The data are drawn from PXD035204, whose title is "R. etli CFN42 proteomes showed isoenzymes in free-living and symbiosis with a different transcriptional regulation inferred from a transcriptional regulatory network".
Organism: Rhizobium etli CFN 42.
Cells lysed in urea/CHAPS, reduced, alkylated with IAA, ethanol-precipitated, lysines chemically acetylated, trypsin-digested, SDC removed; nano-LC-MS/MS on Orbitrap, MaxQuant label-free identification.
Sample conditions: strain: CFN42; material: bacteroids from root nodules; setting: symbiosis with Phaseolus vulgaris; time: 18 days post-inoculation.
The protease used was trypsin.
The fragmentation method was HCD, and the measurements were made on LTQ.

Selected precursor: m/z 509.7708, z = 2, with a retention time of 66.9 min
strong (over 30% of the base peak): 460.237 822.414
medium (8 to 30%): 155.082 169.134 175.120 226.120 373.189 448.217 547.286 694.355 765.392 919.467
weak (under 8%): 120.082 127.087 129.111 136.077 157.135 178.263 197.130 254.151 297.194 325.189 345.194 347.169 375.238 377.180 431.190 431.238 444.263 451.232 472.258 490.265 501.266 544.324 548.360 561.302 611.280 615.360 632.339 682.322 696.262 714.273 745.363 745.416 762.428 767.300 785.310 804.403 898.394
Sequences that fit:
1. VPGAFVTGDR | 0.99
Elemental formula: C45H71N13O14
Calculated monoisotopic mass: 1017.5243 Da
Mass error: +2.7 ppm
Explained intensity: 83%
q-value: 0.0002
From protein: Cysteine desulfurase (RHE_PD00222, Q79BF2)
Observed mass: 1017.527 Da
Order not shown by the fragments: G8-D9
What each peak is: y1 +R 175.120 | y3 +GD 347.169 | y4 +T 448.217 | y5 +V 547.286 | y6 +F 694.355 | y7 +A 765.392 | y8 +G 822.414 | y9 +P 919.467 | y9 2+ 460.237 | b2 +VP 197.130 | b3 +G 254.151 | b4 +A 325.189 | b5 +F 472.258 | y4-NH3 431.190 | y8-H2O 804.403 | y9-H2O 2+ 451.232 | a2 169.134 | a4 297.194 | a5 444.263 | int. PG-CO 127.087 | int. PG 155.082 | int. PGA 226.120 | int. PGAF 373.189 | imm(F) 120.082
Likely interfering peptide: TAHDSDSALAAISDR, charge 3, m/z 510.58; its peaks: y3 377.180 | y4 490.265 | y5 561.302 | y6 632.339 | b7 714.273 | b8 785.310 | b9 898.394